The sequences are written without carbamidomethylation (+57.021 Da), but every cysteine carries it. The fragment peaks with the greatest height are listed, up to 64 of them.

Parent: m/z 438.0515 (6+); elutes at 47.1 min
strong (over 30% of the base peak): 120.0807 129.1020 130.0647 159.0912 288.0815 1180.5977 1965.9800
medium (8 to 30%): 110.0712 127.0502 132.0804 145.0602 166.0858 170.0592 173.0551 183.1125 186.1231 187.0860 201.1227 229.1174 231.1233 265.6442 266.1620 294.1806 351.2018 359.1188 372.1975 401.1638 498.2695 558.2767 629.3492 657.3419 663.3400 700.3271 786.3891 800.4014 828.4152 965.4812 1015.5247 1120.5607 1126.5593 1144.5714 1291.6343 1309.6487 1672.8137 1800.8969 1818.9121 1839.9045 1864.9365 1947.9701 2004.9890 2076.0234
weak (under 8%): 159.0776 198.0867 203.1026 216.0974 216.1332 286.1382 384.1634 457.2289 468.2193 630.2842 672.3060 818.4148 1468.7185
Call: LDGDAWTNRWVESKHKSDFGKF [99%]
PTMs: none; Calculated mass: 2622.2615 Da; Precursor error: +1.4 ppm; Share of listed intensity explained: 57%; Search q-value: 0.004; Taxon: Mus musculus; Observed mass: 2622.265 Da; Order taken from the database: L1-D2, A5-W6, N8-V11, S13-K14, S17-D18
Fragment matches:
110.07 → H immonium
120.08 → F immonium
145.06 → internal DG-CO
159.09 → W immonium
166.09 → y1
173.06 → internal DG
186.12 → internal GK
198.09 → internal TN-H2O
201.12 → a2
216.10 → internal TN
216.13 → internal SK
229.12 → b2
266.16 → internal KH
286.14 → b3
288.08 → internal DGD
294.18 → y2
351.20 → y3
359.12 → internal DGDA
372.20 → internal TNR
401.16 → b4
457.23 → internal NRW
468.22 → internal HKSD
498.27 → y4
558.28 → internal WTNR
700.33 → y6
828.42 → y7
965.48 → y8
1180.60 → y10
1291.63 → y11-H2O
1309.65 → y11
1864.94 → y15
1947.97 → y16-H2O
1965.98 → y16

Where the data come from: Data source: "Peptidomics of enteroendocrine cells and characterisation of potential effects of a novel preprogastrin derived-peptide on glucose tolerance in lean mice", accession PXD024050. The sample comes from Mus musculus. The workflow contained no protease digestion step. Acquisition was done on Q Exactive.